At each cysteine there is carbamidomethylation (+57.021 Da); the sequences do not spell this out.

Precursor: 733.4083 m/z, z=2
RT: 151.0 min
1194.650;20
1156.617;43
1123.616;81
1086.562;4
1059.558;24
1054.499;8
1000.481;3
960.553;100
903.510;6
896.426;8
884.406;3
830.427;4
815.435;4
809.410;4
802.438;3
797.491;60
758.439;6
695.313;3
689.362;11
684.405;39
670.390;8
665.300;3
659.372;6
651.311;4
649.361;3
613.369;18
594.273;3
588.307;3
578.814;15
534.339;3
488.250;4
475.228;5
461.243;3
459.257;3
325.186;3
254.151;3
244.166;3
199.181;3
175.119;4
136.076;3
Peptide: LGTAYYIAPEVLR [very strong, 99%]
Theoretical neutral mass: 1464.7977 Da
Precursor error: +3.0 ppm
Intensity explained: 64%
Organism: Toxoplasma gondii
Observed mass: 1464.802 Da
Order taken from the database: L1-T3, P9-L12
Fragment ions: immonium Y 136.076; y1 175.119; a3 244.166; b3-H2O 254.151; b4-H2O 325.186; b5-H2O 488.250; y5 613.369; b6-H2O 651.311; y6 684.405; y7 797.491; y8 960.553; y9 1123.616; y10 1194.650

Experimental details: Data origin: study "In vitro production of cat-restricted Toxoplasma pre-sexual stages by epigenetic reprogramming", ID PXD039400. Organisms in this study: Homo sapiens and Toxoplasma gondii RH. The sample: strain: RH AP2XII-1 mAID / AP2XI-2 mAID; material: infected human foreskin fibroblast cells; genotype: AP2XII-1 and AP2XI-2 conditional double knockdown (auxin-inducible degron); treatment: indole-3-acetic acid (AP2 depletion); time: 48 h; medium: DMEM with 10% fetal bovine serum. The protease here was trypsin. The instrument was Q Exactive HF.